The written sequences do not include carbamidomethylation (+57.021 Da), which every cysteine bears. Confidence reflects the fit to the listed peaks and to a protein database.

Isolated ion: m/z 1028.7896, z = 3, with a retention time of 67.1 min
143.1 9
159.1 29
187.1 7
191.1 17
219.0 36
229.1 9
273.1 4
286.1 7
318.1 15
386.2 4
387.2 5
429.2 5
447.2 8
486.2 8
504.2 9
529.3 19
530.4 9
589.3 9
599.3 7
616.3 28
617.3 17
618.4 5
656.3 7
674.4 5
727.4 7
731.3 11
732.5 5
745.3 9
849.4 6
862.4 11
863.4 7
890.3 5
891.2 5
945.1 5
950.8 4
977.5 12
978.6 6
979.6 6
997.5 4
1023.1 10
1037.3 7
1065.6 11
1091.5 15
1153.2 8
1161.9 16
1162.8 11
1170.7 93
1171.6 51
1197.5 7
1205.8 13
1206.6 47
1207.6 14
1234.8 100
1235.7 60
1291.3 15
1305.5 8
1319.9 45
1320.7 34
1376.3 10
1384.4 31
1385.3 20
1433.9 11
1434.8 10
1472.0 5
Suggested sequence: SMVEGLGAPLGHEGEEGEVDNDMDSPGSLR (99%)
Mods: none | Formula: C125H198N36O51S2 | Calculated mass: 3083.3448 Da | Explained intensity: 58% | From protein: Rho guanine nucleotide exchange factor 26 (Arhgef26, D3YYY8) | Protein positions: 278-307 | Organism: Mus musculus | Order taken from the database: S1-M2, P9-L10, H12-E18, V19-D20, P26-R30
Annotation: a2+ at 191.1, b2+ at 219.0, b3+ at 318.1, b4-H2O+ at 429.2, b4+ at 447.2, b5-H2O+ at 486.2, b5+ at 504.2, y5+ at 529.3, a6+ at 589.3, y6+ at 616.3, b7-H2O+ at 656.3, b7+ at 674.4, b8-H2O+ at 727.4, y7+ at 731.3, y7+ iso1 at 732.5, b8+ at 745.3, y8+ at 862.4, y8+ iso1 at 863.4, b18++ at 890.3, y9+ at 977.5, y9+ iso1 at 978.6, b20++ at 997.5, prec-H2O+++ at 1023.1, y19++ at 1037.3, y20++ at 1065.6, y10+ at 1091.5, y22++ at 1170.7, y23++ at 1205.8, y24++ at 1234.8, y25++ at 1291.3, y12+ at 1305.5, y26++ at 1319.9, y27++ at 1384.4, y28++ at 1433.9

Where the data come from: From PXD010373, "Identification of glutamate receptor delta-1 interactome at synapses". The specimen is from Mus musculus. Sample conditions: strain: Swiss; material: brain synaptic membrane fraction; time: postnatal day 15; extract: immunoprecipitation, on-bead tryptic digest. Digestion enzyme: trypsin. For these measurements the instrument was Orbitrap Fusion Lumos and fragmentation was done by HCD. Fragments were measured at unit resolution, so match them within 0.5 m/z.